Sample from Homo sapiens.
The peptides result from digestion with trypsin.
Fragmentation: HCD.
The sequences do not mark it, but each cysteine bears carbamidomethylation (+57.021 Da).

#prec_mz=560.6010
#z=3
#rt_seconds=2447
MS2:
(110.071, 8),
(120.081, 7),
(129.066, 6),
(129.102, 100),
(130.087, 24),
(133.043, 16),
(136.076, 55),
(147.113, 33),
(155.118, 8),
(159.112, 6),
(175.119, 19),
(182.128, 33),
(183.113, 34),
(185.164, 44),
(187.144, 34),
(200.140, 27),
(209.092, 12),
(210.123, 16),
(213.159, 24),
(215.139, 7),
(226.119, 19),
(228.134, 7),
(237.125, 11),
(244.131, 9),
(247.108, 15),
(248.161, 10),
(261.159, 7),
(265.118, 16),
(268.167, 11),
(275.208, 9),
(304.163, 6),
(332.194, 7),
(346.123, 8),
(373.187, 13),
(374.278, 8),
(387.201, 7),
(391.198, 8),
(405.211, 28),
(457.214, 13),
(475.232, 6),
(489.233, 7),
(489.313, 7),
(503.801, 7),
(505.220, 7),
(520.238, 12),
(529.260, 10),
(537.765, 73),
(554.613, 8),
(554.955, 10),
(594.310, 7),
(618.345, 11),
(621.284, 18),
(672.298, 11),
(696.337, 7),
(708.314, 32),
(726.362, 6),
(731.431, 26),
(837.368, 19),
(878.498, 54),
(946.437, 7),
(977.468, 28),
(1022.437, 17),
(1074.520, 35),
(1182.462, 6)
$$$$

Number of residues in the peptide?
Length: 15 residues.

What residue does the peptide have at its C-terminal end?
Arginine [R].

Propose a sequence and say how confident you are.
- VLATLCGQESTDTER | 0.99

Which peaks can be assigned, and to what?
ion	m/z
C(cam) immonium	133.043
y1	175.119
a2	185.164
b2	213.159
y2	304.163
DTE internal	346.123
y3-H2O	387.201
y3	405.211
y4	520.238
y5	621.284
y6	708.314
y7	837.368
y9	1022.437
y10	1182.462

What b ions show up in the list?
b2.